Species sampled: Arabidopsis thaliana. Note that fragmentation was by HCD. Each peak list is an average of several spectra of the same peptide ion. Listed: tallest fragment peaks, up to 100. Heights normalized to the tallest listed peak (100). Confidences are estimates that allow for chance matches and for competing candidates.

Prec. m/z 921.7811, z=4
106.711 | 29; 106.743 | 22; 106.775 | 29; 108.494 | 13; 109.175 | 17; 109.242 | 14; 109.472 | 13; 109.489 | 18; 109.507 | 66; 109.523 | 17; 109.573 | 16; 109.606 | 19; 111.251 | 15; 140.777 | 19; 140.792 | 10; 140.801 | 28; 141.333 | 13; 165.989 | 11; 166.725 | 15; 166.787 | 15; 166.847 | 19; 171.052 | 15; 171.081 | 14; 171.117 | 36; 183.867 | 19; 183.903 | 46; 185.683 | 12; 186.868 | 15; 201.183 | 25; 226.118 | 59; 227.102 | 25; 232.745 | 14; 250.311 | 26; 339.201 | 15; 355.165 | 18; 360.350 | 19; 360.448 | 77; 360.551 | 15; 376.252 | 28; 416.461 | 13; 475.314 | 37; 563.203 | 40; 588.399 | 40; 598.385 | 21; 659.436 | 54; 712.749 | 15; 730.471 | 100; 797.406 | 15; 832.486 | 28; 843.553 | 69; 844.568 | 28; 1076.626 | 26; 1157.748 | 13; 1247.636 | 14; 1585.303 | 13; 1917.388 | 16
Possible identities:
* [iTRAQ8plex]-AVLAALPSIFPQIESVLLSPQEPFPHFK[iTRAQ8plex] 0.90
Mods: an iTRAQ 8-plex tag on the N-terminus and an iTRAQ 8-plex tag on K28; Elemental formula: C162[13C]14H275N39[15N]2O44; Matched intensity: 32%; Bond coverage: 9 of 27; Protein: Lipoxygenase 2, chloroplastic (LOX2, P38418); Location: 315-342; Organism: Arabidopsis thaliana; Stretches of unproven order: P7-E22, P23-F24, P25-H26, F27-K28
Labelled peaks:
ion	m/z
y2	598.385
y4	832.486
y6	1076.626
b1	376.252
b2	475.314
b3	588.399
b4	659.436
b5	730.471
b6	843.553
int(PQI)	339.201
int(PQE)	355.165
b6 isotope	844.568